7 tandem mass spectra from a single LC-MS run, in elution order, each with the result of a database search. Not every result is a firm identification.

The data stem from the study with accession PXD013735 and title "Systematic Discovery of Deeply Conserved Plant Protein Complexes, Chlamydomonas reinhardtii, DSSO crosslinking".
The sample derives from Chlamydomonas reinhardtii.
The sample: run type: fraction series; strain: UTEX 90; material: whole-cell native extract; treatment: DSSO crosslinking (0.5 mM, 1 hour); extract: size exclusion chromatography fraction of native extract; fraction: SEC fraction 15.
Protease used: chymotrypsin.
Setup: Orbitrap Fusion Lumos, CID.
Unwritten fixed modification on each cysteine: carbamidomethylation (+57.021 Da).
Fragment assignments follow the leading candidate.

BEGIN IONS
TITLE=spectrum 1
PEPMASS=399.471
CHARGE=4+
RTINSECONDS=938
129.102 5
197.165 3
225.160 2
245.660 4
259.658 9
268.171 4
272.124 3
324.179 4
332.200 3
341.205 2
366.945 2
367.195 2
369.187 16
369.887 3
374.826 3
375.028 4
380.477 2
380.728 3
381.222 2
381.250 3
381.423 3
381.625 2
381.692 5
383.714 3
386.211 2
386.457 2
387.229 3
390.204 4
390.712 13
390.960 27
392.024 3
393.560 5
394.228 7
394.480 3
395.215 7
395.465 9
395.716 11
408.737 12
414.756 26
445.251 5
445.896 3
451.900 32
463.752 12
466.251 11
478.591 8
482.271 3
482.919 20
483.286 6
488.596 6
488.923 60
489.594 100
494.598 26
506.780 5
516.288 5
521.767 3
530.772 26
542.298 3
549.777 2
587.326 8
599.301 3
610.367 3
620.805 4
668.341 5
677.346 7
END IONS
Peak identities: y7++ = 408.737; y8++ = 466.251; y9++ = 530.772; y10++ = 599.301; y12++ = 677.346; y12+++ = 451.900; y13+++ = 489.594; b5++ = 268.171; b7++ = 390.204; b12++ = 668.341; b12+++ = 445.896; b13+++ = 488.596; y9-H2O++ = 521.767; b2-NH3+ = 225.160; b4-NH3+ = 381.250; b5-NH3++ = 259.658; b6-NH3++ = 324.179; b7-NH3++ = 381.692; prec-NH3++++ = 395.215; prec-NH3++++ isotope = 395.465; prec-NH3++++ 2nd isotope = 395.716
Peptide candidates:
1. KLGVHEDSQNRAKL, probability 0.99

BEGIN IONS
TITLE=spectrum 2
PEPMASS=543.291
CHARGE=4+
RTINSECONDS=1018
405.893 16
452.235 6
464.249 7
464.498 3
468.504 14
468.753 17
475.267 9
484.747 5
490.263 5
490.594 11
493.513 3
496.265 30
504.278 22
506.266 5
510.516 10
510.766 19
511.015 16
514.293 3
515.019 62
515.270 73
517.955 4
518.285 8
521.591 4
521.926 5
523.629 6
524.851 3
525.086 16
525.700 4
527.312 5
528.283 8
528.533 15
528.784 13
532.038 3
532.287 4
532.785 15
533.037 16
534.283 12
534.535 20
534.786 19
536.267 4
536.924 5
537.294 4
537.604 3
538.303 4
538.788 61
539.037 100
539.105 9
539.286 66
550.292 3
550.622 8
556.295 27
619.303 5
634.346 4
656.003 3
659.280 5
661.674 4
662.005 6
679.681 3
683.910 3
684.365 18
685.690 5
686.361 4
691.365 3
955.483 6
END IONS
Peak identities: y4+ = 504.278; y5+ = 619.303; y7++ = 452.235; y9+++ = 405.893; y12+++ = 496.265; y15++++ = 468.504; b6+ = 684.365; b9+ = 955.483; b10++ = 556.295; b11++ = 634.346; b12+++ = 475.267; b13+++ = 517.955; b5-NH3+ = 538.303; prec-H2O++++ = 538.788; prec-NH3++++ = 539.037; y15++++ isotope = 468.753; b13+++ isotope = 518.285; prec-NH3++++ isotope = 539.286
Peptide candidates:
1. VAEVREAAERRRQDERSL, probability 0.90

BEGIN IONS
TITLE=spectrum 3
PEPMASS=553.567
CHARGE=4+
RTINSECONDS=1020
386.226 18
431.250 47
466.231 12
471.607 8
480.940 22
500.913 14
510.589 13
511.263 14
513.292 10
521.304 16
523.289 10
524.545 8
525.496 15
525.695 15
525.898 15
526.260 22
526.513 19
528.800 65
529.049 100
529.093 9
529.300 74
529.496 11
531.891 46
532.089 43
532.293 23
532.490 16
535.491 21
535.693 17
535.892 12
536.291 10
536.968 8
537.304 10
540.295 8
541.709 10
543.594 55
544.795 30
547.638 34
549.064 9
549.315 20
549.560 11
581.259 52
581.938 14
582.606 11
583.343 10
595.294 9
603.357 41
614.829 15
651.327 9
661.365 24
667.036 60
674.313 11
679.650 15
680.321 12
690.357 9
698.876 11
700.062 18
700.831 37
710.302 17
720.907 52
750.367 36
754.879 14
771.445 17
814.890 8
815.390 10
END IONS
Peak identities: y5+ = 603.357; y7+ = 771.445; y7++ = 386.226; y17+++ = 667.036; y18+++ = 700.062; b10++ = 583.343; b12++ = 720.907; b12+++ = 480.940; b13+++ = 513.292; b14+++ = 536.968; prec-H2O++++ = 549.064; prec-NH3++++ = 549.315; b14+++ isotope = 537.304; prec-NH3++++ isotope = 549.560
Peptide candidates:
1. LVQRPKTARDFQPANKRSV, probability 0.90

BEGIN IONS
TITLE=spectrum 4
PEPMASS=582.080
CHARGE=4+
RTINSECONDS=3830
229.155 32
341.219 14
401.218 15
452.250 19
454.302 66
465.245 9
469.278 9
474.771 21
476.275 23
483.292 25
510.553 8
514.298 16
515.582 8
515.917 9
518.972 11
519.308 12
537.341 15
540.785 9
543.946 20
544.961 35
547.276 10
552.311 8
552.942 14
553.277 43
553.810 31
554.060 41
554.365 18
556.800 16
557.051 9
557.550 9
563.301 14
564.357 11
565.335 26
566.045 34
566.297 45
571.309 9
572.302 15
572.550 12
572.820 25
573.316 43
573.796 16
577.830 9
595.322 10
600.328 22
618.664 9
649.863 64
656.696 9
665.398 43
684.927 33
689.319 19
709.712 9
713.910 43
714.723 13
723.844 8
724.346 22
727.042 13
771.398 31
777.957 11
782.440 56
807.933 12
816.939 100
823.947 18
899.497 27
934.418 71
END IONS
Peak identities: y11++ = 600.328; y12++ = 649.863; y13++ = 713.910; y13+++ = 476.275; y14++ = 777.957; y14+++ = 518.972; b7+ = 771.398; b8+ = 899.497; b9++ = 514.298; b17+++ = 618.664; y10-NH3++ = 563.301; y14+++ isotope = 519.308
Peptide candidates:
1. ASEREVVKKVGRDAQEALARL, probability 0.90

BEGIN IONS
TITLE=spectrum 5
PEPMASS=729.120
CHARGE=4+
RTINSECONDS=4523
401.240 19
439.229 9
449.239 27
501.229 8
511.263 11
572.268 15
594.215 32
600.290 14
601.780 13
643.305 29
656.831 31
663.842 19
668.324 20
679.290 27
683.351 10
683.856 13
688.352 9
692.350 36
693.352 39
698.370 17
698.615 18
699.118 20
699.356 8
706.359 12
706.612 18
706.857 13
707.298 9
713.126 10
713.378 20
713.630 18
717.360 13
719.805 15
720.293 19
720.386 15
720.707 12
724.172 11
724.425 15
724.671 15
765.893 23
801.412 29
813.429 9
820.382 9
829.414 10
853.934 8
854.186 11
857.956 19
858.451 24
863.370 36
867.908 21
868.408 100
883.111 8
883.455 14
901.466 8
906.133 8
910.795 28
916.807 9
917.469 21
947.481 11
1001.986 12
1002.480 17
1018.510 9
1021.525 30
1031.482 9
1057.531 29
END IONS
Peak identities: y9+ = 1021.525; y9++ = 511.263; y16++ = 765.893; y17++ = 801.412; y18++ = 857.956; b6+ = 501.229; b7+ = 572.268; b8+ = 643.305; prec-CH4SO++++ = 713.126; prec-CH4SO++++ isotope = 713.378; prec-CH4SO++++ 2nd isotope = 713.630; y18++ isotope = 858.451
Peptide candidates:
1. GVDASAAAPVAM(ox)AAIAAPGAAAAPAVEEKTTF, probability 0.60

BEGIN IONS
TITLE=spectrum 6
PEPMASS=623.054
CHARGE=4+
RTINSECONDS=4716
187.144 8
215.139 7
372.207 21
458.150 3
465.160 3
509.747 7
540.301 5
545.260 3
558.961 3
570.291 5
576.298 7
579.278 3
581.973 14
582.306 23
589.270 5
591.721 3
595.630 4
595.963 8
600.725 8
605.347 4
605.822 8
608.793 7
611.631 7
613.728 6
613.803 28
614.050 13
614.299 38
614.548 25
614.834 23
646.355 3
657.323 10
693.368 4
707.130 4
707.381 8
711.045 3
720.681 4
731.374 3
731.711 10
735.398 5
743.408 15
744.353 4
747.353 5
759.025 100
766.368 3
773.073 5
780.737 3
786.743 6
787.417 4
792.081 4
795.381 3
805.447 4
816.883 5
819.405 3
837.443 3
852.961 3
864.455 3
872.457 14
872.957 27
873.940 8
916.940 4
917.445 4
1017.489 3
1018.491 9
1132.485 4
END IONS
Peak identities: y4+ = 570.291; y5+ = 657.323; y6+ = 744.353; y10++ = 608.793; y15+++ = 595.630; y18+++ = 720.681; y19+++ = 759.025; b2+ = 215.139; b14++ = 816.883; b16++ = 916.940; b16+++ = 611.631; a2+ = 187.144; y15+++ isotope = 595.963; b16++ isotope = 917.445
Peptide candidates:
1. TIDCSKPVEDKIMDISSFEKF, probability 0.90

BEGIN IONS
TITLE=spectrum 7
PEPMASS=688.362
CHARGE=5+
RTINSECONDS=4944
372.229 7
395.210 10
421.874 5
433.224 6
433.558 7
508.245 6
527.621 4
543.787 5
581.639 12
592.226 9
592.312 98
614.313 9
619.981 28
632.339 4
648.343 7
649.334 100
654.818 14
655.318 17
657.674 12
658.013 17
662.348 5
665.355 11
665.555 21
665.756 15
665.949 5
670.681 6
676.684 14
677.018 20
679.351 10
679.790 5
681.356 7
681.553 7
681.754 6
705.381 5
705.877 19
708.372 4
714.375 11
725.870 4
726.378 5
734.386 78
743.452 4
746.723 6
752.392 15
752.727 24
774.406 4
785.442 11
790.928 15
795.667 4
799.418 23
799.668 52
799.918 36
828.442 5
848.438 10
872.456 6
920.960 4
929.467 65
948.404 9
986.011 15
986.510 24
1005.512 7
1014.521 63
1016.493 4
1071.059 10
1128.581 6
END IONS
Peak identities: y6+ = 743.452; y6++ = 372.229; y9++ = 543.787; y10++ = 592.312; y10+++ = 395.210; y11++ = 649.334; y11+++ = 433.224; y12++ = 705.877; y13++ = 734.386; y14++ = 790.928; y14+++ = 527.621; y15++ = 848.438; y29^5 = 665.355; b14++ = 828.442; b15+++ = 581.639; b16++ = 929.467; b16+++ = 619.981; b17++ = 986.011; b17+++ = 657.674; b18++ = 1014.521; b18+++ = 676.684; b19++ = 1071.059; b19+++ = 714.375; b20+++ = 752.392; y13-NH3++ = 725.870; b16-NH3++ = 920.960; b18-H2O++ = 1005.512; y11+++ isotope = 433.558; b17+++ isotope = 658.013; y29^5 isotope = 665.555; y29^5 2nd isotope = 665.756; b18+++ isotope = 677.018; y13-NH3++ isotope = 726.378; b20+++ isotope = 752.727; b17++ isotope = 986.510
Peptide candidates:
1. DKTSLRDIERAIQESDIGINPNNDGERIRL, probability 0.90